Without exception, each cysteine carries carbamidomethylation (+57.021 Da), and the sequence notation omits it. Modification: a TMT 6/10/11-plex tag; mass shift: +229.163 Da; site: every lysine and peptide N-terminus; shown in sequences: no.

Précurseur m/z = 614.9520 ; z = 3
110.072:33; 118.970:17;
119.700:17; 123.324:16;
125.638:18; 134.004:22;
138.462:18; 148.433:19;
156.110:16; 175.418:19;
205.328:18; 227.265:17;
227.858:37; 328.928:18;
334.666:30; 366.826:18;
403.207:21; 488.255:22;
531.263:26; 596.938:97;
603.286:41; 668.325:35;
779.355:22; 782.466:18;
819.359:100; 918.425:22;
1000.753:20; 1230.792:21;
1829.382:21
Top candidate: EEDTDVEQHQNNR [0.99]
Elemental formula: C70[13C]4H116N23[15N]O31; Mass error: -0.1 ppm; Intensity explained: 44%; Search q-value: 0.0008; Protein match: LD30155p (lost, Q9VN21); Protein positions: 282-294; Species: Drosophila melanogaster; Measured neutral mass: 1841.834 Da; Order not fixed by the main ion series: E1-E2, T4-D5, E7-Q8, N11-R13
Interpreted peaks: H immonium 110.07, y5 2+ 334.67, y3 403.21, b2 488.26, y4 531.26, b3 603.29, y5 668.33, y6-NH3 779.36, b5 819.36, b6 918.43

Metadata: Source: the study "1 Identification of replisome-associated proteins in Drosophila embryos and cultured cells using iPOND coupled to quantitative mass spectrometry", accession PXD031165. Taxonomy: Drosophila melanogaster. Conditions of this sample: extract: iPOND streptavidin pull-down of EdU-labelled nascent chromatin; multiplexed conditions: EdU pulse and thymidine chase replicates. The protein sample was treated with trypsin for digestion. The data were collected using HCD fragmentation.